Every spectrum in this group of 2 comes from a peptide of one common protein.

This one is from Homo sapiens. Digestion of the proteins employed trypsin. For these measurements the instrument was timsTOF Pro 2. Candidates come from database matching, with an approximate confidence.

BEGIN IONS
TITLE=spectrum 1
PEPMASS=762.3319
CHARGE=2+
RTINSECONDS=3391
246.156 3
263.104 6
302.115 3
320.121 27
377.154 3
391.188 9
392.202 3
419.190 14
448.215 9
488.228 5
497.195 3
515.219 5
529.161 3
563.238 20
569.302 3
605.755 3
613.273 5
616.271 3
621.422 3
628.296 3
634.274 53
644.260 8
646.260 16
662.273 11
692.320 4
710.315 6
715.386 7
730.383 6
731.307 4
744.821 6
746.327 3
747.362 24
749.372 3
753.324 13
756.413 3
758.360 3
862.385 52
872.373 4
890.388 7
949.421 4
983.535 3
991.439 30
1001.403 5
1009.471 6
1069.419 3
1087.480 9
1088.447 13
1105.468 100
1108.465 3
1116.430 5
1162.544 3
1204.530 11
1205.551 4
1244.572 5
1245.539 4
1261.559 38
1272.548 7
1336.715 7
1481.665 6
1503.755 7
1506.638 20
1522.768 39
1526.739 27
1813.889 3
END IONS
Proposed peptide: DFGVNEDLADSDAR [99%]
Fragment ions: 246.156 (y2 +AR), 448.215 (y4 +SD), 563.238 (y5 +D), 634.274 (y6 +A), 747.362 (y7 +L), 862.385 (y8 +D), 991.439 (y9 +E), 1105.468 (y10 +N), 1204.530 (y11 +V), 1261.559 (y12 +G), 263.104 (b2 +DF), 320.121 (b3 +G), 419.190 (b4 +V), 662.273 (b6 +NE), 890.388 (b8 +DL), 616.271 (y6-H2O), 1087.480 (y10-H2O), 1088.447 (y10-NH3), 302.115 (b3-H2O), 515.219 (b5-H2O), 644.260 (b6-H2O), 872.373 (b8-H2O), 753.324 (p-H2O++)

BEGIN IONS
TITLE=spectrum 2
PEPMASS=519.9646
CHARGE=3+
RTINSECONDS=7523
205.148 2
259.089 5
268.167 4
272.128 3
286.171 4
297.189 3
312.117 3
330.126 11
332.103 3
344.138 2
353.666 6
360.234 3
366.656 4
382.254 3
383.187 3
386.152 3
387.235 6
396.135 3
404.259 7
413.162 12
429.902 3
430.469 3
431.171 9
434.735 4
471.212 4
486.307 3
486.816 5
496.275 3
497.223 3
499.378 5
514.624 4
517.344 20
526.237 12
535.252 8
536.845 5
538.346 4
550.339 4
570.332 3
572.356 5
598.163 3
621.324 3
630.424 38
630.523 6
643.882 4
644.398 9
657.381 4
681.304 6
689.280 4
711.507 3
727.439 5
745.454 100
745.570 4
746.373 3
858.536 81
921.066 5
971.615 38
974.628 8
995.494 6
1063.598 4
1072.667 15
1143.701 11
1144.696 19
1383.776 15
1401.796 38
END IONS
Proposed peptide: GVDE(me)ATIIDILTKR [85%]
Fragment ions: 404.259 (y3 +TKR), 517.344 (y4 +L), 630.424 (y5 +I), 745.454 (y6 +D), 858.536 (y7 +I), 971.615 (y8 +I), 486.307 (y8++), 1072.667 (y9 +T), 536.845 (y9++), 1143.701 (y10 +A), 572.356 (y10++), 643.882 (y11++ +E(me)), 1401.796 (y12 +D), 272.128 (b3 +GVD), 1383.776 (b13), 387.235 (y3-NH3), 727.439 (y6-H2O), 259.089 (DE(me) internal), 312.117 (DE(me)A-H2O internal), 330.126 (DE(me)A internal)

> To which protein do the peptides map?
Annexin A1 (ANXA1, P04083).

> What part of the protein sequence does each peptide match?
GVDEATIIDILTKR (59-72), DFGVNEDLADSDAR (191-204).

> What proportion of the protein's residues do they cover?
The peptides include 28 of the 346 residues of the protein (8%).